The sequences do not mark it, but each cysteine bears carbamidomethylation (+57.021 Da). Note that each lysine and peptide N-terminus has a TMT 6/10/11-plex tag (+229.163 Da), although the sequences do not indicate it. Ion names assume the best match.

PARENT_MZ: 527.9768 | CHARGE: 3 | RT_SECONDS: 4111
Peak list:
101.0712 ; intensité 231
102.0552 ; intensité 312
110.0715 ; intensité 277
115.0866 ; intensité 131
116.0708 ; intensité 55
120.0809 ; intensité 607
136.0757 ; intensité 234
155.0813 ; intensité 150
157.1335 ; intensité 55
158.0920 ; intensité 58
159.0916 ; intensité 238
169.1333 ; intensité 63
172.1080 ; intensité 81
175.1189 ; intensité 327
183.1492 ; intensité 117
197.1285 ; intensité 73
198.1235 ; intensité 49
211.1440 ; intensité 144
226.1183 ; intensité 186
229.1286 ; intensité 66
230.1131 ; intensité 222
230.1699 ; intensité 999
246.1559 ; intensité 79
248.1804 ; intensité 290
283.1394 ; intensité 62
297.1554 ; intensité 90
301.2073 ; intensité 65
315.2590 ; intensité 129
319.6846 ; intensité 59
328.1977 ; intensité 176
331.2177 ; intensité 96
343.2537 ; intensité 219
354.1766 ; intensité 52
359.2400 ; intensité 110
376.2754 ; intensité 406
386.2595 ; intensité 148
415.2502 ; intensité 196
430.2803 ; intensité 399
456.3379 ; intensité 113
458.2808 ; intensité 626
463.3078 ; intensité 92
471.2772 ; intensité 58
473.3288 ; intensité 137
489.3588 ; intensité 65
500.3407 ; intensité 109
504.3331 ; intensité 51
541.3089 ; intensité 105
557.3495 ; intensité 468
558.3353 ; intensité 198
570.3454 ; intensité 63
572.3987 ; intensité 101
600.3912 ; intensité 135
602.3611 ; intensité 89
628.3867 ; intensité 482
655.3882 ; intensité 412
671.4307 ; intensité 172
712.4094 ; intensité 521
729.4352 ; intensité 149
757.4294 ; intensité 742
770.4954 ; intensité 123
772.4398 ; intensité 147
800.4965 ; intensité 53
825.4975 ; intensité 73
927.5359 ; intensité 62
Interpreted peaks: 230.1699 = cleaved tag | 757.4294 = b5 | 458.2808 = b2 | 712.4094 = y7 | 628.3867 = b4 | 557.3495 = b3 | 655.3882 = y6 | 430.2803 = y4 | 175.1189 = y1 | 102.0552 = Imm-E | 101.0712 = Imm-Q | 343.2537 = b1 | 558.3353 = y5 | 226.1183 = int PQ | 328.1977 = y6++ | 155.0813 = int GP | 729.4352 = a5 | 600.3912 = a4 | 315.2590 = a1 | 359.2400 = y3 | 541.3089 = y5-NH3 | 297.1554 = int PQA | 246.1559 = y2 | 825.4975 = y8 | 229.1286 = y2-NH3 | 927.5359 = b7 | 283.1394 = int GPQ | 319.6846 = y6-NH3++ | 158.0920 = y1-NH3 | 354.1766 = int GPQA | 198.1235 = int PQ-CO
Possible identities: {"IDVAEIGPQALAR": "99%"}
Formula: C67[13C]4H121N18[15N]O21; Calculated mass: 1580.9089 Da; Explained intensity: 61%; Cleavages seen: 12 of 12; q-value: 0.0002; Source protein: Hemoglobin subunit epsilon 1 (HBE1, A0A669DV80); Position in protein: 19-31; Taxon: Oreochromis niloticus; Neutral mass: 1580.909 Da; Residues whose order the peaks leave open: none

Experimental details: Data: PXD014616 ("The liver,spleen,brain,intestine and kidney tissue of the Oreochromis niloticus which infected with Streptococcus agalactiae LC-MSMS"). The material is from Oreochromis niloticus niloticus. The sample: fraction: 10. Peptides were produced with trypsin as the protease. Fragmentation: HCD; instrument: Q Exactive.